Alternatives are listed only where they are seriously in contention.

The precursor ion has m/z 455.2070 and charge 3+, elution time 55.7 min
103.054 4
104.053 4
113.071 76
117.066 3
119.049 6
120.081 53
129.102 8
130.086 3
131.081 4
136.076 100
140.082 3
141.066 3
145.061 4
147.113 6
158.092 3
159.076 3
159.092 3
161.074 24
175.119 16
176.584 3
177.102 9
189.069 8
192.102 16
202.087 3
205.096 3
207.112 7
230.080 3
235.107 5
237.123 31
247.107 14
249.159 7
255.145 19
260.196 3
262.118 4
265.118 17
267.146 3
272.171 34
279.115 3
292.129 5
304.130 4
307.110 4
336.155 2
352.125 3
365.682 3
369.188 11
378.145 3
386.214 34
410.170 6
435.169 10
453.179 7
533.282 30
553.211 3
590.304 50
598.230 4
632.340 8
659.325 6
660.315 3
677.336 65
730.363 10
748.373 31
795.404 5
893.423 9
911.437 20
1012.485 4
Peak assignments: 136.076 imm Y, 677.336 y6, 120.081 imm F, 590.304 y5, 272.171 y2, 386.214 y3, 237.123 int YT-CO, 748.373 y7, 533.282 y4, 161.074 a2, 911.437 y8, 255.145 y2-NH3, 265.118 int YT, 175.119 y1, 247.107 int YT-H2O, 369.188 y3-NH3, 435.169 b4-H2O, 730.363 y7-H2O, 893.423 y8-H2O, 177.102 int GF-CO, 189.069 b2, 207.112 int YA-CO, 453.179 b4, 659.325 y6-H2O, 235.107 int YA, 292.129 int SGF, 262.118 int FN, 104.053 imm M, 1012.485 y9, 598.230 b5-H2O, 145.061 int SG, 131.081 int AS-CO, 660.315 y6-NH3, 267.146 y4(2+), 365.682 y7-H2O(2+), 158.092 y1-NH3, 141.066 int AS-H2O, 205.096 int GF, 117.066 int SG-CO, 159.076 int AS, 336.155 int TYA
Sequence: GMYTYASGFNPR (confident)
Modifications: none; Mass error: -2.6 ppm; Matched intensity: 79%; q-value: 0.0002; From protein: Uncharacterized protein (PBR_1849, D8DUU6); Residues: 169-180; Species: Segatella baroniae; Residues whose order the peaks leave open: G1-M2

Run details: Species of origin: Segatella baroniae B14. Sample details: strain: B14; material: cells; medium: M2-B. The digest was prepared with trypsin. Run on Q Exactive HF, fragmented with HCD.